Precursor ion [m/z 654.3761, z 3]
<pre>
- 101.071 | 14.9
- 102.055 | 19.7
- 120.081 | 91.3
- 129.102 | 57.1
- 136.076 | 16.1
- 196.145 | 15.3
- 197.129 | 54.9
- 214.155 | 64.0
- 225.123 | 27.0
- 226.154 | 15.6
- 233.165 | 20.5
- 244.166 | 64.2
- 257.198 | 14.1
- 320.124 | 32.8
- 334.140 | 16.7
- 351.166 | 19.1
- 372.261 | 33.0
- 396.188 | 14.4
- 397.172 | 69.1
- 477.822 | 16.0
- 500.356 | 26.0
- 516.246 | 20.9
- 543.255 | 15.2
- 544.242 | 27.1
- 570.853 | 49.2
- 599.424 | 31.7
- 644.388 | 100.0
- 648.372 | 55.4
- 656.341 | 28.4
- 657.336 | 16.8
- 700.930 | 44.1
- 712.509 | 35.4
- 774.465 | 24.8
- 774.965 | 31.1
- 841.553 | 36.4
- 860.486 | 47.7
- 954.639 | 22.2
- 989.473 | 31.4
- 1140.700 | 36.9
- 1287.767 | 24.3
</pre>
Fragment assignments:
244.166 → y2
372.261 → y3
500.356 → y4
599.424 → y5
712.509 → y6
841.553 → y7
954.639 → y8
477.822 → y8++
1140.700 → y10
570.853 → y10++
1287.767 → y11
644.388 → y11++
700.930 → y12++
774.465 → y13++
860.486 → y15++
129.102 → y1-H2O
226.154 → y2-H2O
225.123 → b2-NH3
396.188 → b4-H2O
397.172 → b4-NH3
543.255 → b5-H2O
544.242 → b5-NH3
656.341 → b6-H2O
989.473 → b9-H2O
101.071 → a1
214.155 → a2
648.372 → prec-H2O+++
257.198 → internal KK
320.124 → internal GDF
334.140 → internal FGE
102.055 → Imm-E
120.081 → Imm-F
774.965 → y13++ isotope
Peptide call: QLGDFLFGELELVKKPK, almost certain, 99%
Modified residues: none | Molecular formula: C93H149N21O25 | Precursor mass error: +1.6 ppm | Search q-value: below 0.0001 | From protein: DNA polymerase I (polA, B2UNN5) | Location: 601-617

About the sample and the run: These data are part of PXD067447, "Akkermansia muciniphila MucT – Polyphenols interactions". The material is from Akkermansia muciniphila ATCC BAA-835. Recorded for this sample: strain: MucT (ATCC BAA-835); material: cells; medium: basal medium; treatment: vehicle control; time: 21 h. The protease here was trypsin. Fragmentation was carried out by HCD, with Orbitrap Exploris 480 as the instrument.